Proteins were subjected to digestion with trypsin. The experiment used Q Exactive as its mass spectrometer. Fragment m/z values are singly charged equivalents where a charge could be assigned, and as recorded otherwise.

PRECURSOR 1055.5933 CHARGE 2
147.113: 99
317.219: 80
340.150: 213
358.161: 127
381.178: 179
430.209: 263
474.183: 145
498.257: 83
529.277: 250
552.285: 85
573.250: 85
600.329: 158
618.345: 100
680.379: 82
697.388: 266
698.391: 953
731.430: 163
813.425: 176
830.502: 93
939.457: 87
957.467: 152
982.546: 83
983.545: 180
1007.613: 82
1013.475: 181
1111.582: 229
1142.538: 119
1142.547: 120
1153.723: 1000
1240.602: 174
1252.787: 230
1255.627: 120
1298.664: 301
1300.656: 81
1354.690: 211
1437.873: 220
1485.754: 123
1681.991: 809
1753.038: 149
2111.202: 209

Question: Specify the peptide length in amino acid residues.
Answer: A total of 19 residues.

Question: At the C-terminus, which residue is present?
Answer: Lysine, i.e. K.

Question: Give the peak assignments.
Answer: y1 +K 147.113, y5 618.345, y6 +I 731.430, y7 +V 830.502, y10 +PLL 1153.723, y11 +V 1252.787, y13 +GQ 1437.873, y15 +PF 1681.991, y16 +A 1753.038, b3 +EID 358.161, b9 957.467, b18 2+ 982.546, y5-H2O 600.329, b3-H2O 340.150, b9-H2O 939.457, PFGQ internal 430.209, PFGQV internal 529.277

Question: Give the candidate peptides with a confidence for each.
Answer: EIDAPFGQVPLLVIDDKIK 99%

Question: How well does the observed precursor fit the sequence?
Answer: The calculated m/z comes out at 1055.5934, for an error of -0.1 ppm.

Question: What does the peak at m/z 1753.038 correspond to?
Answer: Peak at m/z 1753.038, assigned y16: the last 16 residues (APFGQVPLLVIDDKIK), charge 1+.

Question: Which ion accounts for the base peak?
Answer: That's y10 at m/z 1153.723, in other words the last 10 residues (PLLVIDDKIK), charge 1+.